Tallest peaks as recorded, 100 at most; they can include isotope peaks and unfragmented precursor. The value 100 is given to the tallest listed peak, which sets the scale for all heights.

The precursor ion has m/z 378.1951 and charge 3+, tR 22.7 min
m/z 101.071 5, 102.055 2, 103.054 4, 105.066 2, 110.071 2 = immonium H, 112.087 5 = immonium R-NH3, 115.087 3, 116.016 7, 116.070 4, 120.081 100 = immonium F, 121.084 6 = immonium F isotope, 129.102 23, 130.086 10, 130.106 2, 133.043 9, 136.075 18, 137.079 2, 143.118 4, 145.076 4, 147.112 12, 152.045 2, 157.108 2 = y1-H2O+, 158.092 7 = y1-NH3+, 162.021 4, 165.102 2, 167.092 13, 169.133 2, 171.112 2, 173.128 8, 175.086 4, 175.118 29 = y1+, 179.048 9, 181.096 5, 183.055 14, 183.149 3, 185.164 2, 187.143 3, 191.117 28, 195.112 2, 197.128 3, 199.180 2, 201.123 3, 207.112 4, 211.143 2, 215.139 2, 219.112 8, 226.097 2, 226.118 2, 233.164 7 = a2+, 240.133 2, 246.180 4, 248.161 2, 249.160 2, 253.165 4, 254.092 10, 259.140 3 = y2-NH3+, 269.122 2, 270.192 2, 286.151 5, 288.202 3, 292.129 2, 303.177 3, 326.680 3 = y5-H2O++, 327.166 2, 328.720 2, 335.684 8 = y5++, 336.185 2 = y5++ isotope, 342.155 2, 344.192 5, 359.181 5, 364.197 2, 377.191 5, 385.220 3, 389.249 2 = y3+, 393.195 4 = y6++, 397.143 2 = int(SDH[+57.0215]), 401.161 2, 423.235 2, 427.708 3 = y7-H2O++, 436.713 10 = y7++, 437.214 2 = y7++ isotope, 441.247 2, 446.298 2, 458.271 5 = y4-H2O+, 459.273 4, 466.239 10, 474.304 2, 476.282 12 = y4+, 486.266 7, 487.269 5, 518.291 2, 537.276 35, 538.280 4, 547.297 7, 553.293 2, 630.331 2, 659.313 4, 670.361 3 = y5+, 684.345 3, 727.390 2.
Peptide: FISDH[+57.0215]SITR (prob. 90%)
Modifications: carbamidomethylation on H5
Calculated mass: 1131.5673 Da
Bonds covered: 6 of 8
Source protein: Scavenger receptor cysteine-rich domain-containing protein DMBT1 (DMBT1, Q9UGM3)
Species: Homo sapiens
Order taken from the database: F1-I2, I7-T8

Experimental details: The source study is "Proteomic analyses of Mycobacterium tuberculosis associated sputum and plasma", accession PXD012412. Species listed for the study: Mycobacterium tuberculosis and Homo sapiens. Proteins digested by filter-aided sample preparation (FASP) with trypsin; shotgun LC-MS/MS on an Ultimate 3000 nano-LC coupled to a Q Exactive mass spectrometer, data-dependent acquisition. Conditions of this sample: extract: FASP tryptic digest. Digestion was done with trypsin. Run on Q Exactive, fragmented with HCD.